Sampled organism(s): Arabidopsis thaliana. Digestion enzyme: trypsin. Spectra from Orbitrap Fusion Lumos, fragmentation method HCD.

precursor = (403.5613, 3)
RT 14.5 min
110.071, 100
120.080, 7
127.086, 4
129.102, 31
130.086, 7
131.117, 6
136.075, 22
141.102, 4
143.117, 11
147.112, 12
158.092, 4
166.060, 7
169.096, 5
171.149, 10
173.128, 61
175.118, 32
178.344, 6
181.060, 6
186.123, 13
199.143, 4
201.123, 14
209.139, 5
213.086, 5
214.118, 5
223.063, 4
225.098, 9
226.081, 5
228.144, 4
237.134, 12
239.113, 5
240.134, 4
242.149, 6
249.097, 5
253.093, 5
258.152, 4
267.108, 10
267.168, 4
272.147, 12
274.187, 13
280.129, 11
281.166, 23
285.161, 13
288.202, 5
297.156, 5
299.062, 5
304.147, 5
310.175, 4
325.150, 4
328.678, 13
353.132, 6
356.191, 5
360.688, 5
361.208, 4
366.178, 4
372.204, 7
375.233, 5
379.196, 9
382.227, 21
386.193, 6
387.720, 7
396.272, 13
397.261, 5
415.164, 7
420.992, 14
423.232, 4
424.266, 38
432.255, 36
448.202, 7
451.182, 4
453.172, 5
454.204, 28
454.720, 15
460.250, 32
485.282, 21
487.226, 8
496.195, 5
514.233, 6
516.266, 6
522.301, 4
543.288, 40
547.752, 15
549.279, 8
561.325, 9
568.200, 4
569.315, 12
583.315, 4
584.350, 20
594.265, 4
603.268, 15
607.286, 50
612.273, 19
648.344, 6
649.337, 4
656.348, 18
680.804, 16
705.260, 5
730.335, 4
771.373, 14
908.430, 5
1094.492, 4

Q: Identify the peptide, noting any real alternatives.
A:
#1 RAPVHVNLM[+15.9949]R - 95%

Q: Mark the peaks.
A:
110.071	immonium H
424.266	b4
175.118	y1
281.166	b5(2+)
382.227	p-64(3+)
485.282	y4-64
584.350	y5-64
396.272	a4
561.325	b5
549.279	y4
387.720	b7(2+)
648.344	y5
158.092	y1-17
228.144	b2

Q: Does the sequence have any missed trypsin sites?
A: It contains 1, located after R1.

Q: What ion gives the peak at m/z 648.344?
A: m/z 648.344, ion y5, the last 5 residues (VNLMR), charge 1+.

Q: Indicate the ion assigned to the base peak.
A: The peak at m/z 110.071 is assigned to immonium H, which represents the immonium ion of histidine.